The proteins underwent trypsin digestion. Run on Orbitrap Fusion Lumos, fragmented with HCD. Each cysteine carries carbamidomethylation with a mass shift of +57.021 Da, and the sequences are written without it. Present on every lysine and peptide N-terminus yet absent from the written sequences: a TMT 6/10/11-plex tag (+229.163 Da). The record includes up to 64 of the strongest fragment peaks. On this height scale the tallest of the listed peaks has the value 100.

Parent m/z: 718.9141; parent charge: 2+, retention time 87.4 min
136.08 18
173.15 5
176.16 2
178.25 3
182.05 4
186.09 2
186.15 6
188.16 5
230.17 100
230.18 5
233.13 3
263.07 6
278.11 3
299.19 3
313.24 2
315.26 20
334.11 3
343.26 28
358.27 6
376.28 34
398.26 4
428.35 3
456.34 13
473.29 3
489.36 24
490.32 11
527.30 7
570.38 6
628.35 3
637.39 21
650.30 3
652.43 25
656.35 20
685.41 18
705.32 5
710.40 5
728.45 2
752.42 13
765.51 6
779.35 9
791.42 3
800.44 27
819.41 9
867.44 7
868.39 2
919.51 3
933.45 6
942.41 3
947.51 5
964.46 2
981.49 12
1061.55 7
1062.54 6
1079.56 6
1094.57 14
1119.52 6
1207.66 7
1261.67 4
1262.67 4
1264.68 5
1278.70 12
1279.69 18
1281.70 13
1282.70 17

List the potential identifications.
LLNDDFNK
Chance of being right: 0.99

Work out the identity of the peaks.
230.17	whole tag
315.26	a1
343.26	b1
358.27	y1-H2O
376.28	y1
428.35	a2
456.34	b2
473.29	y2-NH3
490.32	y2
570.38	b3
637.39	y3
685.41	b4
710.40	prec-NH3++
752.42	y4
800.44	b5
867.44	y5
919.51	a6
947.51	b6
964.46	y6-NH3
981.49	y6
1061.55	b7
1094.57	y7

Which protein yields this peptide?
GmrSD restriction endonucleases N-terminal domain-containing protein (Dhaf_0643, B8FVS2), residues 186 to 193.

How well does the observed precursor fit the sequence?
Calculation gives m/z 718.9111, hence an error of +4.2 ppm.

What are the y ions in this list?
y1, y2, y3, y4, y5, y6 and y7.

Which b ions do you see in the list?
b1, b2, b3, b4, b5, b6 and b7.